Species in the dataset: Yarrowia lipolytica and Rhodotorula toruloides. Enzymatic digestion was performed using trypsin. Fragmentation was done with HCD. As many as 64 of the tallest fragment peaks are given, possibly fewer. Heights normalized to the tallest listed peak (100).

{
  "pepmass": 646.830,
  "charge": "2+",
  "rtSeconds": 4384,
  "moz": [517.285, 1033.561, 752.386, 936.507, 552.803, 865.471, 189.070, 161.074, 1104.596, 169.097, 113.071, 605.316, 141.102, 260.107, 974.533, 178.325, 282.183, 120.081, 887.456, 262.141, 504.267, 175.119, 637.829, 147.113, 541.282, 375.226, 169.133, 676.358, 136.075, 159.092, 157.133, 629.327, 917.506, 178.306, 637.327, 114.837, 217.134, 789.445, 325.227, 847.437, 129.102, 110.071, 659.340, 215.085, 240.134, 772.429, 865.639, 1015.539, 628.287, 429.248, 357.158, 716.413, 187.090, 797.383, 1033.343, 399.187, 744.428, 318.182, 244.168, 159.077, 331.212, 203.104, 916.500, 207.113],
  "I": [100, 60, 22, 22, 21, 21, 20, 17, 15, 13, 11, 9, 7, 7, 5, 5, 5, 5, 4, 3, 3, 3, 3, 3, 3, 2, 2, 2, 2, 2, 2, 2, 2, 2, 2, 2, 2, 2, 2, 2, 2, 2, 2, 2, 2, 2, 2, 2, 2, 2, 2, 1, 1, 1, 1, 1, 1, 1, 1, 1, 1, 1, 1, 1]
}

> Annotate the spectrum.
147.113: y1 +K; 262.141: y2 +D; 375.226: y3 +L; 504.267: y4 +E; 605.316: y5 +T; 752.386: y6 +F; 865.471: y7 +L; 936.507: y8 +A; 1033.561: y9 +P; 517.285: y9++; 1104.596: y10 +A; 552.803: y10++; 189.070: b2 +GM; 260.107: b3 +A; 357.158: b4 +P; 541.282: b6 +AL; 129.102: y1-H2O; 1015.539: y9-H2O; 161.074: a2; 637.829: parent-H2O++; 141.102: internal-AP-CO; 169.097: internal-AP; 240.134: internal-APA; 282.183: internal-PAL; 429.248: internal-PALF; 659.340: internal-PALFTE; 120.081: immonium F

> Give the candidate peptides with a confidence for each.
* GMAPALFTELDK (firm)

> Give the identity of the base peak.
m/z 517.285 corresponds to y9++, i.e. the last 9 residues (PALFTELDK), charge 2+.